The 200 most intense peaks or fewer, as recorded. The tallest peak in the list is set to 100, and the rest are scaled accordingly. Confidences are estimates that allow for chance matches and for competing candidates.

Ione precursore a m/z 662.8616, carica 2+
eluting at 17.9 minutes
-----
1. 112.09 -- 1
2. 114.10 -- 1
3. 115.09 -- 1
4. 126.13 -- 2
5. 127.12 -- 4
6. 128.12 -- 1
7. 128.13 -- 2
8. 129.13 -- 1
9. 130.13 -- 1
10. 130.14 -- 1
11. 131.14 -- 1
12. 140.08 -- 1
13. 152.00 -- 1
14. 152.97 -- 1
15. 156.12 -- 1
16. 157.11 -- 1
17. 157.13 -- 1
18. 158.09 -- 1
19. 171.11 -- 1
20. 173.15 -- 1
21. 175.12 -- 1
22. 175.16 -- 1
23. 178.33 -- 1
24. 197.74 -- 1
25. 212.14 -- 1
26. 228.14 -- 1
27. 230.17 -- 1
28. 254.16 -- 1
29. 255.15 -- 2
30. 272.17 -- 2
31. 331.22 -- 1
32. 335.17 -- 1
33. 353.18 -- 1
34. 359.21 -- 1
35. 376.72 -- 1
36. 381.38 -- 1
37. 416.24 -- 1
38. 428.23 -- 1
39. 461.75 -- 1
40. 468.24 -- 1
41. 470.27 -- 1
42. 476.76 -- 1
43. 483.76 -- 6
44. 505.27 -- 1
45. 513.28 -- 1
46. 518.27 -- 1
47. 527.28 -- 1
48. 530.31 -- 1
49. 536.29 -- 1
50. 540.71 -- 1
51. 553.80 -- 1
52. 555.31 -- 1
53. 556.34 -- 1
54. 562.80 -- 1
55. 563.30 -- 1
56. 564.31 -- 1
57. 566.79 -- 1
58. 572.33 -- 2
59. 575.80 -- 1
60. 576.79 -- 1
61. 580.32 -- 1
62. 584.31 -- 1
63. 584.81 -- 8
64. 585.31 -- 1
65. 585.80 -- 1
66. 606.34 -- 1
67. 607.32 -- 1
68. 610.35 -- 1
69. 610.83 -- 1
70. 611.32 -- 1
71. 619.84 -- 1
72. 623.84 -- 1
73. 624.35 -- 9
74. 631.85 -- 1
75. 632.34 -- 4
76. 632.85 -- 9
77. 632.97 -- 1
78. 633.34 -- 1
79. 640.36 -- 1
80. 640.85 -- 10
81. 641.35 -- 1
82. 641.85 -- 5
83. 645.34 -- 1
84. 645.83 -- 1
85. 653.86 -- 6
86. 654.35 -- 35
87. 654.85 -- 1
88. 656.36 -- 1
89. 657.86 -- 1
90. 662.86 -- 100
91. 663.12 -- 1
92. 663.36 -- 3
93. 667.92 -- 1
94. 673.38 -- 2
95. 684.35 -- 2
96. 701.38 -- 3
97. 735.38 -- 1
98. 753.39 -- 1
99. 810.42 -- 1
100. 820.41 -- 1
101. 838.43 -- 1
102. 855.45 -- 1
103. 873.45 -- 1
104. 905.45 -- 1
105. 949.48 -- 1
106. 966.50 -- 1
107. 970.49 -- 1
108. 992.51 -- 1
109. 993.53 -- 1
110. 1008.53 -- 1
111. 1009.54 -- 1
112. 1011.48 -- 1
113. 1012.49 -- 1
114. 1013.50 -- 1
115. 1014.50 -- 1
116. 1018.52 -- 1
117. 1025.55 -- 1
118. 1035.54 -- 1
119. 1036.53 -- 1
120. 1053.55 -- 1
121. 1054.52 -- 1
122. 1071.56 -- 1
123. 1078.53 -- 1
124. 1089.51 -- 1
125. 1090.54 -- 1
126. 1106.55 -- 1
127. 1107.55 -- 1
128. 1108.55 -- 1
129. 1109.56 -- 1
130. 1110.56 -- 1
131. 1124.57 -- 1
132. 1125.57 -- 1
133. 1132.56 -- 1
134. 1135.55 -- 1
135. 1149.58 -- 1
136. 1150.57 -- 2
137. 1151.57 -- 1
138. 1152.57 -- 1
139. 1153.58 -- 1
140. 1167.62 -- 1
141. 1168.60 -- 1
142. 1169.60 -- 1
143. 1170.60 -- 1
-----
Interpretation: [+229.1629]-EGREPGPTPR
Match confidence: confident
Lower-ranked matches: none
Modified residues: a TMT 6/10/11-plex tag on the N-terminus
Chemical formula: C53[13C]4H94N17[15N]O18
Precursor mass error: -0.9 ppm
Share of listed intensity explained: 71%
Cleavages seen: 7 of 9
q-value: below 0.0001
Protein: Anion exchange protein 2 (SLC4A2, P04920)
Species: Homo sapiens
Residues the ladder does not order: G2-R3, P5-G6
Explained peaks: 112.09 imm R-17, 126.13 tag reporter, 127.12 tag reporter, 128.12 tag reporter, 128.13 tag reporter, 129.13 tag reporter, 130.13 tag reporter, 130.14 tag reporter, 131.14 tag reporter, 157.11 y1-18, 158.09 y1-17, 175.12 y1, 230.17 tag ion, 254.16 y2-18, 255.15 y2-17, 272.17 y2, 331.22 a1, 353.18 internal-PGPT, 359.21 b1, 428.23 b6^2+, 468.24 b7-17^2+, 470.27 y4, 476.76 b7^2+, 483.76 y9^2+, 518.27 b8-18^2+, 555.31 b3-17, 566.79 b9-18^2+, 572.33 b3, 606.34 y6-18, 607.32 y6-17, 624.35 y6, 653.86 precursor-18^2+, 654.35 precursor-17^2+, 654.85 precursor-17^2+ isotope, 662.86 precursor^2+, 663.36 precursor^2+ isotope, 673.38 a4, 684.35 b4-17, 701.38 b4, 735.38 y7-18, 753.39 y7, 838.43 b6-17, 855.45 b6, 949.48 y9-17, 966.50 y9, 1025.55 a8, 1035.54 b8-18, 1036.53 b8-17, 1053.55 b8

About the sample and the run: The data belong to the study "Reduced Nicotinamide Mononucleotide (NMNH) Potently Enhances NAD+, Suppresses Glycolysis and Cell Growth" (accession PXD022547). Material from Homo sapiens was analysed. Sample details: material: cultured cells. The peptides result from digestion with trypsin. Instrument: Orbitrap Fusion Lumos (fragmentation by HCD).